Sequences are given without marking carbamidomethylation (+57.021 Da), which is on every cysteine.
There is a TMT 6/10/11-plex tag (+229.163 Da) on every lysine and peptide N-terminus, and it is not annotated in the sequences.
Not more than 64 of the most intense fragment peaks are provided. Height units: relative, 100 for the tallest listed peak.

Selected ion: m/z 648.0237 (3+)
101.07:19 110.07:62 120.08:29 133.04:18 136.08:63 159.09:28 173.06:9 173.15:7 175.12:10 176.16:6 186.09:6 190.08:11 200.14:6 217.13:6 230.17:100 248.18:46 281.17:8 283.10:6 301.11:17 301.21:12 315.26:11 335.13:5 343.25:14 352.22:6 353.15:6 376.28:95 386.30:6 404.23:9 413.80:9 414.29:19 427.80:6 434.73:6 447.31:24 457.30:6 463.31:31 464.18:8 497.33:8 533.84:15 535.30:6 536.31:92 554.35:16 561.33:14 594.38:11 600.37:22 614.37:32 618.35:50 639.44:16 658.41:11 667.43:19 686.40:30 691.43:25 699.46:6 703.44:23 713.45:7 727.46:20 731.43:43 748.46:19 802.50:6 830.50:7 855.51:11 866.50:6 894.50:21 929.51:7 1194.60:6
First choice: ALM[Oxidation]GLYN[Deamidated]GQVLCK
How sure: fairly high
Could also be: ALM[Oxidation]GLYNGQ[Deamidated]VLCK - very low
Positional isomers that this scan does not fully resolve.
Mods: oxidation on M3 and deamidation on N7 | Chemical formula: C80[13C]8H146N18[15N]2O24S2 | Theoretical neutral mass: 1941.0469 Da | Error: +1.2 ppm | Bond coverage: 9 of 12 | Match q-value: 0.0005 | Protein: Trifunctional enzyme subunit alpha, mitochondrial (Hadha, Q8BMS1) | Observed mass: 1941.049 Da | Order not fixed by the main ion series: N7-Q9, V10-L11
Matched peaks for the first candidate: 101.07: imm. Q | 133.04: imm. C(cam) | 136.08: imm. Y | 230.17: intact tag | 301.11: internal-N[Deamidated]GQ | 301.21: b1 | 376.28: y1 | 386.30: a2 | 414.29: b2 | 464.18: internal-YN[Deamidated]GQ | 497.33: b3-CH4SO | 536.31: y2 | 554.35: b4-CH4SO | 561.33: b3 | 618.35: b4 | 667.43: b5-CH4SO | 703.44: a5 | 731.43: b5 | 748.46: y4 | 830.50: b6-CH4SO | 866.50: a6 | 894.50: b6 | 1194.60: b9

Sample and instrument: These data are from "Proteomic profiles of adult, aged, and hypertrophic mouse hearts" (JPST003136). The sample is from Mus musculus. Left ventricles homogenized and sonicated, trypsin digested, TMT 10-plex labelled, high-pH reversed-phase fractionated; nanoLC on Easy-nLC, 120 min gradient, Q-Exactive HF DDA top 15. Sample details: strain: C57BL/6J; material: heart left ventricle. Peptides were produced with trypsin as the protease. Precursors were fragmented using HCD.